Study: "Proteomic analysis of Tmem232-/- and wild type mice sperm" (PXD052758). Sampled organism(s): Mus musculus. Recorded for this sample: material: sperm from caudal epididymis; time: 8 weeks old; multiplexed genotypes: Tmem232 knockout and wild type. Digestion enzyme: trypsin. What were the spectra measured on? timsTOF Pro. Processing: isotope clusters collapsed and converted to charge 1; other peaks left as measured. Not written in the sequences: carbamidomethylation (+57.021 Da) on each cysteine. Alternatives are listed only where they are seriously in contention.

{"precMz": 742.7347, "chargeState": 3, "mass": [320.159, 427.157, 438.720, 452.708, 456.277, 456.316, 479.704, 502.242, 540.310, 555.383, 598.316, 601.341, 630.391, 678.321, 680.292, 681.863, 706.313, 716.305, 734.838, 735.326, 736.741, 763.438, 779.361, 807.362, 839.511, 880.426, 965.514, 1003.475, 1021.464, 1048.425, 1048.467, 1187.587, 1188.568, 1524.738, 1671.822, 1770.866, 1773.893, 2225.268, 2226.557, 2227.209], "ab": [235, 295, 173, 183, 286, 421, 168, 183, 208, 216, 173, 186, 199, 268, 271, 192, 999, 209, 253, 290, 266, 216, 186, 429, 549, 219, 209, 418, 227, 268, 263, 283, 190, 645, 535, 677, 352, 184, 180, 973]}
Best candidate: [-17.0265]-QISQEHTPVALEAHFVPLVK [90%]
Modified residues: cyclisation to pyroglutamate on the N-terminus; Chemical formula: C103H160N26O29; Precursor mass error: -1.0 ppm; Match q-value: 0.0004; Protein's organism: Mus musculus
Fragment annotation: b8(2+) (452.708); y4 (456.316); b9(2+) (502.242); y5 (555.383); a6 (678.321); b6 (706.313); parent-18(3+) (736.741); a7 (779.361); b7 (807.362); y7 (839.511); b9 (1003.475); b11 (1187.587); b14 (1524.738); b15 (1671.822); b16 (1770.866)